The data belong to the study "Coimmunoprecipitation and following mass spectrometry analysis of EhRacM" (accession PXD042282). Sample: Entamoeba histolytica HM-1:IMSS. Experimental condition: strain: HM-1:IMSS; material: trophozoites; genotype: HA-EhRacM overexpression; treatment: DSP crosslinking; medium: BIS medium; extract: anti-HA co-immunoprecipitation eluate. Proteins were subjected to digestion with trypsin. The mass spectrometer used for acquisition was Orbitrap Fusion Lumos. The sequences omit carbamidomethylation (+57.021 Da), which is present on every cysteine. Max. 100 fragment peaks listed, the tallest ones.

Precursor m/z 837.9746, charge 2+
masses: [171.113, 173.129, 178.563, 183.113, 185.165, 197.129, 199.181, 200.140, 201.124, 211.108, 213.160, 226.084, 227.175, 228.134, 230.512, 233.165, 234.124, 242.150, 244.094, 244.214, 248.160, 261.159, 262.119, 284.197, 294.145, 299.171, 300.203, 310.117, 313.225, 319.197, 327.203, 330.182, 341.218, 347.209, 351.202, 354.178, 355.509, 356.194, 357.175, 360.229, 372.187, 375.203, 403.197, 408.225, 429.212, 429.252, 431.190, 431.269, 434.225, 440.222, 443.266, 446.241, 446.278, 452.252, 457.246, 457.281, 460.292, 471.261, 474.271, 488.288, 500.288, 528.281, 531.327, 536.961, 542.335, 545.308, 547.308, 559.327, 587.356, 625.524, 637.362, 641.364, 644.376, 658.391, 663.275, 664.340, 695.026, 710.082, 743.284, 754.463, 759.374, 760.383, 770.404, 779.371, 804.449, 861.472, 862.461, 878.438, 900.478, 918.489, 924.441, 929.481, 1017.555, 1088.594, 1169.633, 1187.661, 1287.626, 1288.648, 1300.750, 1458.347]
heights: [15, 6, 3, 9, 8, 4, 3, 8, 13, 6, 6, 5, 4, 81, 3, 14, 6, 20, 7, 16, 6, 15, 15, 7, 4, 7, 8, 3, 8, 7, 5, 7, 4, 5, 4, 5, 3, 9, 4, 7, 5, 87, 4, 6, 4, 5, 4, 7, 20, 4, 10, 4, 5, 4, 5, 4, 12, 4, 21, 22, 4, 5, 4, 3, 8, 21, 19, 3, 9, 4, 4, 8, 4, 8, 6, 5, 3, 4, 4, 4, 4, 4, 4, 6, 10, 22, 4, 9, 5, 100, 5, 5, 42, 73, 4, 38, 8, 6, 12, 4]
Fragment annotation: y10 at 918.489, b3 at 375.203, b2 at 228.134, y12 at 1088.594, y11 at 1017.555, y13 at 1187.661, b4 at 488.288, y9 at 861.472, int. NFLV at 474.271, y4 at 434.225, y5 at 547.308, int. VA at 171.113, int. NF at 262.119, int. FL at 261.159, int. FL-CO at 233.165, int. SI at 201.124, y14 at 1300.750, a4 at 460.292, y8 at 804.449, b5 at 587.356, int. SI-H2O at 183.113, b6 at 658.391, a2 at 200.140, b6-NH3 at 641.364, int. LV-CO at 185.165, y3 at 319.197, int. LVA at 284.197, int. FLV at 360.229, int. FLVA at 431.269, int. SI-CO at 173.129, b2-NH3 at 211.108, int. LV at 213.160, y2 at 248.160, int. NF-CO at 234.124, a3 at 347.209, int. VAVG at 327.203, y10-H2O at 900.478, b4-NH3 at 471.261, int. II at 227.175, int. II-CO at 199.181
Leading candidate: INFLVAVGGGSIIDATK
Match probability: 0.99
Close rivals: nothing close
Modified residues: none
Molecular formula: C76H127N19O23
Precursor error: -0.3 ppm
Explained intensity: 69%
Source protein: NADP-dependent alcohol dehydrogenase 3 (ADH3, Q24857)
Position in protein: 88-104
Measured neutral mass: 1673.935 Da